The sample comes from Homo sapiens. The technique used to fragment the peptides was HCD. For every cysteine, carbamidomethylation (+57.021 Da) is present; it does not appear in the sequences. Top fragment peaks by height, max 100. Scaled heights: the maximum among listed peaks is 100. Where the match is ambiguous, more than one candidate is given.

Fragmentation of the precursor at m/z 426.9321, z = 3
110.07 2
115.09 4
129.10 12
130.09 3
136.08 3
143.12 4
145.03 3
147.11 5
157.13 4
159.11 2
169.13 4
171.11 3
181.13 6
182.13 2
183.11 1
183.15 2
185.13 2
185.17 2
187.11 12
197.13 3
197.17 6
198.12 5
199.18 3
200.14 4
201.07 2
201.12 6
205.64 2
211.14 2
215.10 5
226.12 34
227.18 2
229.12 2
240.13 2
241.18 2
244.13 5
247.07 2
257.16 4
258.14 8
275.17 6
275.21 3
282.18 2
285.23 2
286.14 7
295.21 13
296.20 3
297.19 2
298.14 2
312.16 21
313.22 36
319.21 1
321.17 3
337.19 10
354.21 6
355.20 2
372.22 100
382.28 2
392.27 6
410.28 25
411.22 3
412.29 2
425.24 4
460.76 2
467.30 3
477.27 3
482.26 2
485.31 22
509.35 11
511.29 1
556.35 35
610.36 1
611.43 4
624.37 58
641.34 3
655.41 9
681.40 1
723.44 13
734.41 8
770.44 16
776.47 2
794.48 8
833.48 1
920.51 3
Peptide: KAIPVDVALPQK
Confidence in the match: 0.99
Also possible: nothing close
Elemental formula: C59H103N15O16
Precursor mass error: +2.9 ppm
Intensity explained: 83%
Backbone bonds with an ion: 10 of 11
Protein: Testis-expressed protein 29 (TEX29, Q8N6K0)
Taxon: Homo sapiens
Residues the ladder does not order: K1-A2
Ion assignments:
147.11	y1
275.17	y2
372.22	y3
485.31	y4
556.35	y5
655.41	y6
770.44	y7
200.14	b2
313.22	b3
410.28	b4
205.64	b4²⁺
509.35	b5
624.37	b6
723.44	b7
794.48	b8
129.10	y1-H2O
130.09	y1-NH3
257.16	y2-H2O
258.14	y2-NH3
354.21	y3-H2O
355.20	y3-NH3
467.30	y4-H2O
182.13	b2-H2O
183.11	b2-NH3
295.21	b3-H2O
296.20	b3-NH3
392.27	b4-H2O
197.13	b4-NH3²⁺
776.47	b8-H2O
285.23	a3
382.28	a4
143.12	internal-VA-CO
157.13	internal-AI-CO
171.11	internal-VA
183.15	internal-IP-CO
185.13	internal-AI
187.11	internal-VD-CO
198.12	internal-PQ-CO
211.14	internal-IP
215.10	internal-VD
226.12	internal-PQ
282.18	internal-AIP
286.14	internal-DVA
312.16	internal-PVD
411.22	internal-PVDV
425.24	internal-IPVD
482.26	internal-PVDVA